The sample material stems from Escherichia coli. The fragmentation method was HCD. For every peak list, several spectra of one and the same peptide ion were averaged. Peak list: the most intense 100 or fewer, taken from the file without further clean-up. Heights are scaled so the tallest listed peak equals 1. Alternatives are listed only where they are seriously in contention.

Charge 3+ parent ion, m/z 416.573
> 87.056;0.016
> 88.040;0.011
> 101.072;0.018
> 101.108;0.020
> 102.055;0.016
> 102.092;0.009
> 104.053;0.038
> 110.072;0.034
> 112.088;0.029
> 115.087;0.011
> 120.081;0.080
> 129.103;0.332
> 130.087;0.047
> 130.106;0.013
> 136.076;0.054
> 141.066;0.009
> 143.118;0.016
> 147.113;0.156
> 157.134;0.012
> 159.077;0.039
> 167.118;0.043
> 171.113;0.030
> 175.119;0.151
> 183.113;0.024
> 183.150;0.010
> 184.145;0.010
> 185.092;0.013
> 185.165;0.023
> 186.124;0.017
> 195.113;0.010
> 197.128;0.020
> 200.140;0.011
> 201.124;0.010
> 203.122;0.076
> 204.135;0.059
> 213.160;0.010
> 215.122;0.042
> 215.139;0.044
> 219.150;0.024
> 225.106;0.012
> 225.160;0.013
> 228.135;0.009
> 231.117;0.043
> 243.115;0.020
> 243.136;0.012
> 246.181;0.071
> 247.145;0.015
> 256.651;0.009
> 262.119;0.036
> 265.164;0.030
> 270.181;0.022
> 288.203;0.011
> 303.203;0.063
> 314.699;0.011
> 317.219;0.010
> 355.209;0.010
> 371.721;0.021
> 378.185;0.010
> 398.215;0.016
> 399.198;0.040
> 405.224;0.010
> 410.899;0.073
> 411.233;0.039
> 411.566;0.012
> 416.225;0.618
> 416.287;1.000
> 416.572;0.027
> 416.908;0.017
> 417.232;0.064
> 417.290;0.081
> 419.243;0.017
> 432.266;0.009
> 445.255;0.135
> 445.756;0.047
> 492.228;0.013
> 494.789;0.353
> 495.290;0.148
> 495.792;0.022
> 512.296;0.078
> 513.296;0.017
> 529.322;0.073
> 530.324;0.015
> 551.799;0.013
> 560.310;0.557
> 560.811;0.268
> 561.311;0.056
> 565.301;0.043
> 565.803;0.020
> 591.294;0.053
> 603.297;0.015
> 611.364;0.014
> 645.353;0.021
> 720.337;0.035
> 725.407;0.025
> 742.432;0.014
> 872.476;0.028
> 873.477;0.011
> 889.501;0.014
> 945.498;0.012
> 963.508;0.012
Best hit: KMVFNVPTRR - near certain, 99%
Modified residues: none; Theoretical neutral mass: 1246.6968 Da; Matched intensity: 45%; Bonds covered: 8 of 9; Source protein: Cytosol aminopeptidase (pepA, P68767); Residues whose order the peaks leave open: T8-R9
Annotated peaks:
| m/z | ion |
|---|---|
| 175.119 | y1 |
| 432.266 | y3 |
| 529.322 | y4 |
| 265.164 | y4^2 |
| 314.699 | y5^2 |
| 742.432 | y6 |
| 371.721 | y6^2 |
| 889.501 | y7 |
| 445.255 | y7^2 |
| 494.789 | y8^2 |
| 560.310 | y9^2 |
| 512.296 | y4-NH3 |
| 256.651 | y4-NH3^2 |
| 611.364 | y5-NH3 |
| 725.407 | y6-NH3 |
| 872.476 | y7-NH3 |
| 551.799 | y9-NH3^2 |
| 243.115 | b2-NH3 |
| 603.297 | b5-NH3 |
| 101.108 | a1 |
| 410.899 | precursor-NH3^3 |
| 416.572 | precursor^3 |
| 197.128 | VP internal |
| 203.122 | MV-CO internal |
| 219.150 | VF-CO internal |
| 231.117 | MV internal |
| 247.145 | VF internal |
| 262.119 | FN internal |
| 355.209 | PTR internal |
| 378.185 | MVF internal |
| 492.228 | MVFN internal |
| 87.056 | immonium N |
| 104.053 | immonium M |
| 112.088 | immonium R-NH3 |
| 120.081 | immonium F |
| 411.233 | precursor-NH3^3 isotope |
| 411.566 | precursor-NH3^3 2nd isotope |
| 416.908 | precursor^3 isotope |
| 445.756 | y7^2 isotope |
| 495.290 | y8^2 isotope |
| 495.792 | y8^2 2nd isotope |
| 513.296 | y4-NH3 isotope |
| 530.324 | y4 isotope |
| 560.811 | y9^2 isotope |
| 561.311 | y9^2 2nd isotope |
| 873.477 | y7-NH3 isotope |